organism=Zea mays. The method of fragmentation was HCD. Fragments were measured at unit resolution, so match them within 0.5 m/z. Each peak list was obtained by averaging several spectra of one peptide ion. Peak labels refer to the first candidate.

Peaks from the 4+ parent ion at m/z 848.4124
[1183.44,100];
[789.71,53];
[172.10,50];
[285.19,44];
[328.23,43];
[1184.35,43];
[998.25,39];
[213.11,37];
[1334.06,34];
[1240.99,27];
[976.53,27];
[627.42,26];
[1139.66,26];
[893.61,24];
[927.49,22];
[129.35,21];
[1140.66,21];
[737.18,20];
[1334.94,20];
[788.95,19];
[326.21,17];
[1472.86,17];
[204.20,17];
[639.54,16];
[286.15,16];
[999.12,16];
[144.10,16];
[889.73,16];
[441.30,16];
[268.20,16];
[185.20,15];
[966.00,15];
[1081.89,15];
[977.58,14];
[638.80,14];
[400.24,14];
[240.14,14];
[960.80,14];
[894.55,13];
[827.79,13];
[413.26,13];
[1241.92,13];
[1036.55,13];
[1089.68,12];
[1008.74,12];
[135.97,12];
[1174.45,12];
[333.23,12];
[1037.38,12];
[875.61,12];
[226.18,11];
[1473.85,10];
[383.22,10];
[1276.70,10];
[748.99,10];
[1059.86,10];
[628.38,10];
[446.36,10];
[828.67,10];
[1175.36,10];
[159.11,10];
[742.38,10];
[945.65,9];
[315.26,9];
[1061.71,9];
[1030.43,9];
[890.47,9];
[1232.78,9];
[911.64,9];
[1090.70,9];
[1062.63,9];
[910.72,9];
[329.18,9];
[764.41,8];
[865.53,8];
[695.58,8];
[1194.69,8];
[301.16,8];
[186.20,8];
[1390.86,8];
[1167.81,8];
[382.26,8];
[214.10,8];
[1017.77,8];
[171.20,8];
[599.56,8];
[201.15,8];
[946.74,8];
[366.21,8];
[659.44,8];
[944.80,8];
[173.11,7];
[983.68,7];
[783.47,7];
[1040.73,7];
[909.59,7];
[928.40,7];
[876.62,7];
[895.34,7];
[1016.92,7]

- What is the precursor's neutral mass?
  3389.620 Da, which is the difference m/z − 1.00728 multiplied by 4.

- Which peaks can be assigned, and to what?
  y2 +GK = 204.20 | y3 +E = 333.23 | y4 +L = 446.36 | y6 +NV = 659.44 | y8 +SE = 875.61 | y9 +T = 976.53 | y10 +Y = 1139.66 | y11 +H = 1276.70 | y13 +PV = 1472.86 | y20^2+ = 1183.44 | y21^2+ +D = 1240.99 | y21^3+ = 827.79 | y22^2+ +W = 1334.06 | y23^3+ +I = 927.49 | y25^3+ +PD = 998.25 | y26^3+ +D = 1036.55 | b2 +NG = 172.10 | b3 +I = 285.19 | b4 +D = 400.24 | b17^2+ = 1008.74 | y3-18 = 315.26 | b3-17 = 268.20 | b4-18 = 382.26 | b4-17 = 383.22 | a2 = 144.10 | imm. W = 159.11 | y8 M+1 = 876.62 | y9 M+1 = 977.58 | y10 M+1 = 1140.66 | y13 M+1 = 1473.85

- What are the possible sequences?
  {"NGIDPDIWDPYTDRFIPVHYTSENVLEGK": 0.99}